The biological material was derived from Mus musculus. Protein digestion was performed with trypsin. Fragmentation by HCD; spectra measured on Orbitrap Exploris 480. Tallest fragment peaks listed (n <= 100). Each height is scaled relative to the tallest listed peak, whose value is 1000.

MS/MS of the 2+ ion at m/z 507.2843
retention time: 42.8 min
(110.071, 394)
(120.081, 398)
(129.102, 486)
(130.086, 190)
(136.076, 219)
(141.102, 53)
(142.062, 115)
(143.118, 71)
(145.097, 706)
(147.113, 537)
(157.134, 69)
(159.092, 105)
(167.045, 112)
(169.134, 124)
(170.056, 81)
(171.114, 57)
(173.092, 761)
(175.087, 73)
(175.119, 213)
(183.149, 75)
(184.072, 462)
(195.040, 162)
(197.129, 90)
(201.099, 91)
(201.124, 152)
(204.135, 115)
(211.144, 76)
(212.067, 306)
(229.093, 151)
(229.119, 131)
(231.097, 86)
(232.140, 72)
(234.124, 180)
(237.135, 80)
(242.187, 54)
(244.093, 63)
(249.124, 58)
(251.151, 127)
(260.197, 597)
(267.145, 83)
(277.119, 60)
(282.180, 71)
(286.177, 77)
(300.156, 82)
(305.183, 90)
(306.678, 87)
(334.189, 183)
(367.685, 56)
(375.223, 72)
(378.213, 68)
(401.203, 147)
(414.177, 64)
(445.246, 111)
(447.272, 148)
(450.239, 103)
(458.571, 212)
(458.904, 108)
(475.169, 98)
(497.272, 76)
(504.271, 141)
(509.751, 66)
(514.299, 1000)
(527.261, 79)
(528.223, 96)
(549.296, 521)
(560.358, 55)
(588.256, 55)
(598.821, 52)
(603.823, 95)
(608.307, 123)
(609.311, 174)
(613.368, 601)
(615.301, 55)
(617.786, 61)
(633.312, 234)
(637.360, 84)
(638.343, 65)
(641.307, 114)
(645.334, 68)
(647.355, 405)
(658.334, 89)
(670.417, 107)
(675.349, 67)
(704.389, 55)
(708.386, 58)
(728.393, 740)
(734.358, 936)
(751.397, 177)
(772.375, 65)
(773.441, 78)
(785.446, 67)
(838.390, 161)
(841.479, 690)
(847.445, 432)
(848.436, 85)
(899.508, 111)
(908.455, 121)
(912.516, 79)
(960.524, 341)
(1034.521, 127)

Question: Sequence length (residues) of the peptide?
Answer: Number of residues: 9.

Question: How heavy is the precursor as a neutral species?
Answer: In daltons, 1012.554, from (m/z − 1.00728) × 2.

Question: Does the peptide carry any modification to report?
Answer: The answer is no.

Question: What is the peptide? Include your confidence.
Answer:
1) TALDVPLER: high

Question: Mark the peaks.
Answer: 145.10 is a2, 173.09 is b2, 175.12 is y1, 286.18 is b3, 300.16 is internal-ALD, 401.20 is b4, 497.27 is y4-NH3, 514.30 is y4, 613.37 is y5, 728.39 is y6, 841.48 is y7, 912.52 is y8
Likely co-fragmented peptide: NNPVHLITEEDLK, 3+, precursor 507.93. Ions: 147.11 is y1, 229.09 is b2, 260.20 is y2, 375.22 is y3, 633.31 is y5, 734.36 is y6, 847.45 is y7, 960.52 is y8